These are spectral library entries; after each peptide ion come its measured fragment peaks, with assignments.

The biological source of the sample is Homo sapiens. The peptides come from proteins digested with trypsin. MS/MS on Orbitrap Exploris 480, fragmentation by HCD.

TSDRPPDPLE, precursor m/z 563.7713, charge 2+
120.081 (3.6)
129.102 (6.0)
130.050 (5.5) y1-H2O
136.076 (9.2)
143.082 (3.6)
147.113 (3.0)
148.061 (19.2) y1
161.092 (11.2) a2
175.119 (3.6)
183.149 (16.5) int. PL-CO
189.087 (7.1) b2
211.144 (10.7) int. PL
261.145 (7.3) y2
310.140 (4.1) int. PPD
358.198 (12.9) y3
362.175 (3.4)
376.173 (4.9) b7-H2O++
385.178 (5.3) b7++
424.700 (3.5) b8-H2O++
433.704 (9.6) b8++
460.216 (10.4) b4
466.242 (3.8) int. DRPP
476.249 (8.5)
500.283 (8.5)
557.268 (2.7) b5
581.269 (7.7)
667.330 (5.5) y6
668.298 (9.3)
697.364 (4.8)
751.338 (14.2) b7-H2O
769.348 (100.0) b7
778.424 (2.5)
782.381 (2.4)
823.433 (3.4) y7
837.416 (3.6)
866.402 (21.8) b8
938.458 (13.7) y8
951.490 (7.2) a9
979.486 (10.9) b9
1025.493 (6.8) y9
Confidence: 99%

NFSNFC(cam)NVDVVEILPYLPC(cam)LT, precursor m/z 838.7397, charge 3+
211.144 (10.6) int. LP
215.103 (12.6) int. VD
215.139 (15.3) y2-H2O
229.119 (24.7) int. VE
230.096 (40.0) int. PC(cam)-CO
233.129 (42.8) int. PY-CO
233.150 (13.7) y2
234.123 (24.8) a2
237.124 (21.2)
244.166 (11.6)
246.128 (10.5)
258.091 (100.0) int. PC(cam)
261.124 (69.5) int. PY
262.118 (21.3) b2
280.166 (22.6)
371.175 (72.8) int. LPC(cam)
374.208 (50.3) int. LPY
393.181 (12.6) y3
472.223 (17.8) y4-H2O
487.292 (10.8) int. ILPY
489.177 (13.5) int. C(cam)NVD
490.234 (89.2) y4
599.255 (15.9)
603.311 (14.7)
610.262 (23.9) b5
631.293 (20.3) int. PYLPC(cam)
648.790 (12.7)
716.382 (13.7)
744.376 (22.6) int. PYLPC(cam)L
770.287 (11.4) b6
789.936 (10.6)
863.434 (23.4) y7
942.435 (10.2)
966.377 (18.7) b8-NH3
983.402 (23.5) b8
1098.433 (62.7) b9
1180.477 (24.8) b10-NH3
1197.499 (42.9) b10
1296.569 (11.1) b11
1425.613 (25.3) b12
Confidence: 99%

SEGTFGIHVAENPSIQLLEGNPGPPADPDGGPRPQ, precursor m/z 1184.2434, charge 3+
244.129 (6.7) y2
331.199 (6.2)
381.178 (17.1) int. PPAD
389.182 (6.6)
426.236 (8.6) int. PSIQ
535.253 (22.9) int. PGPPAD
602.293 (35.5) y12++
611.327 (41.1) y6
679.330 (30.7) y14++
704.830 (8.6) b14-H2O++
769.348 (6.0)
823.407 (100.0) y8
829.385 (9.8) b8
834.407 (9.8) b16++
890.948 (8.9) b17++
928.454 (14.1) b9
938.433 (8.5) y9
999.488 (8.9) b10
1106.525 (12.3) y11
1108.530 (7.3)
1120.573 (8.2)
1128.532 (10.6) b11
1148.586 (5.5)
1166.072 (5.8) b23-NH3++
1166.566 (11.2) b23-NH3++ isotope
1203.577 (28.8) y12
1242.578 (29.4) b12
1260.596 (14.0) y13
1340.627 (7.2) y14-NH3
1357.653 (52.2) y14
1408.649 (6.1) b14-H2O
1426.663 (8.5) b14
1521.741 (5.9) b15-H2O
1522.737 (6.8) b15-H2O isotope
1528.719 (11.6) y16
1539.748 (13.5) b15
1657.755 (8.3) y17
1667.806 (10.3) b16
1781.893 (7.0)
2194.091 (16.9) b21
Confidence: 99%